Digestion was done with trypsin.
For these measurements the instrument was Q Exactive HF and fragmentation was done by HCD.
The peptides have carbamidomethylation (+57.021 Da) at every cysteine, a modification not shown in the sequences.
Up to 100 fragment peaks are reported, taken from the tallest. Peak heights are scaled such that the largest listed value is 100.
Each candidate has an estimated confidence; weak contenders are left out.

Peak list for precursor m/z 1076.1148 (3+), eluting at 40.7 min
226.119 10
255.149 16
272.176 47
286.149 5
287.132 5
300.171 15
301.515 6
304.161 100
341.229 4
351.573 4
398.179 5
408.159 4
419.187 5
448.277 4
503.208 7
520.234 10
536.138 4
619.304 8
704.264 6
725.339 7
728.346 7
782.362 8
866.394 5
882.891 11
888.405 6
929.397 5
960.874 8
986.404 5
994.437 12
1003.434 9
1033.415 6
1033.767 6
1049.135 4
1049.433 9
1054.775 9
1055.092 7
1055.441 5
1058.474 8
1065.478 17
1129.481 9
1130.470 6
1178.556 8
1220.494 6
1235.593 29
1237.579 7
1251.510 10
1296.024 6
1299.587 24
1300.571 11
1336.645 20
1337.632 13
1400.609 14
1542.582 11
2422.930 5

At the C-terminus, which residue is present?
Arginine (R).

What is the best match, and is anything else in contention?
WISSNHYDCSYEM[Oxidation]HTGLAEM[Oxidation]YVTDER
Posterior probability: 0.99
Competing matches: none

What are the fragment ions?
304.161 = y2, 419.187 = y3, 520.234 = y4, 619.304 = y5, 782.362 = y6, 929.397 = y7, 1129.481 = y9, 1299.587 = y11, 1400.609 = y12, 1251.510 = y20(2+), 300.171 = b2, 725.339 = b6, 888.405 = b7, 1003.434 = b8, 1542.582 = b12, 1049.433 = b17(2+), 286.149 = y2-18, 287.132 = y2-17, 503.208 = y4-17, 1065.478 = y9-64, 1235.593 = y11-64, 1336.645 = y12-64, 986.404 = b8-17, 1296.024 = b21-17(2+), 272.176 = a2, 1054.775 = precursor-64(3+)

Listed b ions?
b2, b6, b7, b8, b12 and b17.

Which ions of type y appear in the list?
y2, y3, y4, y5, y6, y7, y9, y11, y12 and y20.

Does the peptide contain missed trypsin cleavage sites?
It has none.